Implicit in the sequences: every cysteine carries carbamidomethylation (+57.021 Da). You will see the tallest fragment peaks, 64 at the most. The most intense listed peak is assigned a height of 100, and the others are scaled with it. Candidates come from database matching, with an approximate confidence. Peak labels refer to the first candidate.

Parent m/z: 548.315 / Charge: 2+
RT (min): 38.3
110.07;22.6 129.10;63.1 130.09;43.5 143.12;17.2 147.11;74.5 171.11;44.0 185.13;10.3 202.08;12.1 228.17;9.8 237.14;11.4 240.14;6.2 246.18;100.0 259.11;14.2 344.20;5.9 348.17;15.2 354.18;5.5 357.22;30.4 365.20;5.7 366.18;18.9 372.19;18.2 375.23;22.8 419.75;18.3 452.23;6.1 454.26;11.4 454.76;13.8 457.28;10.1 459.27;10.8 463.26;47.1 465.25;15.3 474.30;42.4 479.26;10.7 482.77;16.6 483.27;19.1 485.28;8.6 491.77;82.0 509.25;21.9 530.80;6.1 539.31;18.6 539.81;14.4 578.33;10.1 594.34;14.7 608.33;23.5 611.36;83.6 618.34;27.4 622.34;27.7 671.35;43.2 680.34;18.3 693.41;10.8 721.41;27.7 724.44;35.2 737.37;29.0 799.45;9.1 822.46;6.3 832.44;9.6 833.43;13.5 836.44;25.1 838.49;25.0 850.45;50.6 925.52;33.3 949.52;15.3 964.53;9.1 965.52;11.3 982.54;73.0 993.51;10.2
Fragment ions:
147.11 → y1 +K
246.18 → y2 +V
375.23 → y3 +E
474.30 → y4 +V
611.36 → y5 +H
724.44 → y6 +L
838.49 → y7 +N
419.75 → y7^2
925.52 → y8 +S
463.26 → y8^2
982.54 → y9 +G
491.77 → y9^2
171.11 → b2 +LG
372.19 → b4 +SN
485.28 → b5 +L
622.34 → b6 +H
721.41 → b7 +V
850.45 → b8 +E
949.52 → b9 +V
129.10 → y1-H2O
130.09 → y1-NH3
228.17 → y2-H2O
357.22 → y3-H2O
454.26 → y8-H2O^2
454.76 → y8-NH3^2
964.53 → y9-H2O
965.52 → y9-NH3
482.77 → y9-H2O^2
483.27 → y9-NH3^2
240.14 → b3-H2O
354.18 → b4-H2O
832.44 → b8-H2O
833.43 → b8-NH3
143.12 → a2
344.20 → a4
457.28 → a5
594.34 → a6
693.41 → a7
539.31 → p-H2O^2
539.81 → p-NH3^2
202.08 → int. SN
237.14 → int. HV
259.11 → int. GSN
348.17 → int. HVE-H2O
365.20 → int. NLH
366.18 → int. HVE
452.23 → int. SNLH
465.25 → int. HVEV
479.26 → int. LHVE
110.07 → immonium H
Plausible peptides:
- LGSNLHVEVK, 0.99
Modifications: none
Matched intensity: 84%
Bond coverage: 9 of 9
Protein: Butyrophilin subfamily 3 member A2 (BTN3A2, P78410)
Location: 146-155
Protein's organism: Homo sapiens
Precursor neutral mass: 1094.615 Da
Order taken from the database: none

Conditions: Biological source: Homo sapiens. For these spectra the fragmentation method was HCD.